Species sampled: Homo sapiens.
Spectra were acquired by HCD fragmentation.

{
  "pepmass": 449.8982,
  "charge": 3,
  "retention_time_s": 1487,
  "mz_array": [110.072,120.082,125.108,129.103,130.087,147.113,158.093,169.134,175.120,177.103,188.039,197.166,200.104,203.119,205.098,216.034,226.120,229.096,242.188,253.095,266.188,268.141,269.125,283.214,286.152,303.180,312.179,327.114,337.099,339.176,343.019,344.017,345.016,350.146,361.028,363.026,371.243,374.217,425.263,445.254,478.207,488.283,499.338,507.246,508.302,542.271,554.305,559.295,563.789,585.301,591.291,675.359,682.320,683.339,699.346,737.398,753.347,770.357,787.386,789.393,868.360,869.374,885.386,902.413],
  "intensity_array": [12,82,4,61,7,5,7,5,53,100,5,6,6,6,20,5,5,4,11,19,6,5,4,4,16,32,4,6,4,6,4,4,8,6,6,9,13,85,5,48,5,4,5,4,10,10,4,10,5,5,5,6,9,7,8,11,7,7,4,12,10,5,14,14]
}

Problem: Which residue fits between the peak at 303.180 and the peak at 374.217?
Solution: They sit 71.037 apart, and that matches alanine (A) (residue mass 71.037).

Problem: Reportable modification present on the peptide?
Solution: Modifications to report: none.

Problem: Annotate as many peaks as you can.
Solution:
  175.12 y1 +R
  303.18 y2 +Q
  374.22 y3 +A
  445.25 y4 +A
  559.30 y5 +N
  787.39 y7 +NN
  902.41 y8 +D
  205.10 b2 +GF
  789.39 b7
  158.09 y1-NH3
  286.15 y2-NH3
  542.27 y5-NH3
  770.36 y7-NH3
  885.39 y8-NH3
  507.25 y9-NH3++
  563.79 y10-NH3++
  177.10 a2
  200.10 internal-AQ
  229.10 internal-NN
  242.19 internal-LK
  120.08 imm. F

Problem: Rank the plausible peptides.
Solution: GFLKDNNNAAQR
Probability: 0.99

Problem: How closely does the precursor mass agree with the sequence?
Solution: Calculated m/z 449.8970 implies an error of +2.7 ppm.

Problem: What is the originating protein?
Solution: Zinc finger FYVE domain-containing protein 1 (ZFYVE1, Q9HBF4), residues 548 to 559.

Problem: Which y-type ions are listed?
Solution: y1, y2, y3, y4, y5, y7 and y8.